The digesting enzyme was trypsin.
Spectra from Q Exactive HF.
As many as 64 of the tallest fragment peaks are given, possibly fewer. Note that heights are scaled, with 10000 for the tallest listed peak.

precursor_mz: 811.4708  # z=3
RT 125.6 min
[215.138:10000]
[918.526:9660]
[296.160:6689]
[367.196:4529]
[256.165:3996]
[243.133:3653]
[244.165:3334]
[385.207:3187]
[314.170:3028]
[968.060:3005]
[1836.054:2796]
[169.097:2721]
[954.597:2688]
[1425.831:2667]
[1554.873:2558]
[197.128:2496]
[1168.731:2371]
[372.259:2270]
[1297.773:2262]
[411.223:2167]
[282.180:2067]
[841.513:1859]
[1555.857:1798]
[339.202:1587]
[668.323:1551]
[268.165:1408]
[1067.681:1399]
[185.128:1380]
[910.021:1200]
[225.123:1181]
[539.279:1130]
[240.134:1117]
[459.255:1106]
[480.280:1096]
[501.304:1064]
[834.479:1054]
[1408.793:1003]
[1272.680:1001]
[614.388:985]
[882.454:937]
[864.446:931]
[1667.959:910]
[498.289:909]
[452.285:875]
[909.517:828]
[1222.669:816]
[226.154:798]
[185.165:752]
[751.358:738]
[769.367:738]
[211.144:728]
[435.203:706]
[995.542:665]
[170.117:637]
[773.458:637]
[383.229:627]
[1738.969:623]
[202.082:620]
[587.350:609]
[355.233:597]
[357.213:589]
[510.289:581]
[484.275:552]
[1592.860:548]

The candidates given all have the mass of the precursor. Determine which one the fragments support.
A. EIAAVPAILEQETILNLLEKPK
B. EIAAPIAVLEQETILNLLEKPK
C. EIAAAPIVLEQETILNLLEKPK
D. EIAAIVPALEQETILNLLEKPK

The answer is D. Matched b and y ion counts: 17 for A, 16 for B, 16 for C and 20 for D.

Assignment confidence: firm
Matched peaks: 169.097 (internal-PA), 185.128 (internal-IA), 197.128 (internal-VP), 215.138 (a2), 225.123 (b2-H2O), 226.154 (y2-H2O), 243.133 (b2), 244.165 (y2), 256.165 (internal-IAA), 268.165 (internal-VPA), 282.180 (internal-PAL), 296.160 (b3-H2O), 314.170 (b3), 355.233 (y3-NH3), 357.213 (a4), 367.196 (b4-H2O), 372.259 (y3), 385.207 (b4), 411.223 (internal-PALE), 480.280 (b5-H2O), 484.275 (y4-NH3), 498.289 (b5), 501.304 (y4), 539.279 (internal-PALEQ), 614.388 (y5), 668.323 (internal-PALEQE), 834.479 (y14²⁺), 841.513 (y7), 909.517 (y16-H2O²⁺), 910.021 (y16-NH3²⁺), 918.526 (y16²⁺), 954.597 (y8), 968.060 (y17²⁺), 1067.681 (y9), 1168.731 (y10), 1297.773 (y11), 1408.793 (y12-NH3), 1425.831 (y12), 1554.873 (y13), 1667.959 (y14), 1836.054 (y16)